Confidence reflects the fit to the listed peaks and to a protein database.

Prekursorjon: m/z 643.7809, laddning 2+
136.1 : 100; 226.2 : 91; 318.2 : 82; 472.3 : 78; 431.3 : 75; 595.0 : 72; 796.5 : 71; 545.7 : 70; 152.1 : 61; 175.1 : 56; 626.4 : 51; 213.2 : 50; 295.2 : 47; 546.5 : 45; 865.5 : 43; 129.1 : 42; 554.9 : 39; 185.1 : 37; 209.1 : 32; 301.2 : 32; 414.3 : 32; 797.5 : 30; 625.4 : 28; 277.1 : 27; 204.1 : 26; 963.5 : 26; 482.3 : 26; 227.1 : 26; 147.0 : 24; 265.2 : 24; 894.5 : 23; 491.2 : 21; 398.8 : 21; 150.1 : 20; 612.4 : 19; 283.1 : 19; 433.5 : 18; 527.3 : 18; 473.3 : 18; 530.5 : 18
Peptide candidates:
- KPS(ph)PSAS(ph)PTVR, 95%
- KPS(ph)PS(ph)ASPTVR, 5%
The peaks do not settle the modification site.
PTMs: phosphorylation on S3 and phosphorylation on S7
Chemical formula: C48H85N15O22P2
Monoisotopic mass: 1285.5469 Da
Precursor error: +0.3 ppm
Explained intensity: 34%
Cleavages seen: 4 of 10
Protein: MICAL-like protein 1 (Micall1, Q8BGT6)
Residues: 645-655
Taxon: Mus musculus
Residues whose order the peaks leave open: K1-P2, P4-S7, P8-V10
Assigned peaks, taking the likeliest candidate:
m/z 175.1: y1
m/z 209.1: b2-NH3
m/z 226.2: b2
m/z 295.2: b3-H3PO4
m/z 398.8: y8-H3PO4++
m/z 472.3: y4
m/z 482.3: y9-H3PO4++
m/z 595.0: precursor-H3PO4++
m/z 612.4: y6-H3PO4
m/z 796.5: y8-H3PO4
m/z 894.5: y8
m/z 963.5: y9-H3PO4

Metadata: Source organism: Mus musculus. Spectra from Orbitrap Fusion Lumos. Fragment masses are of low resolution, good to about 0.5 m/z.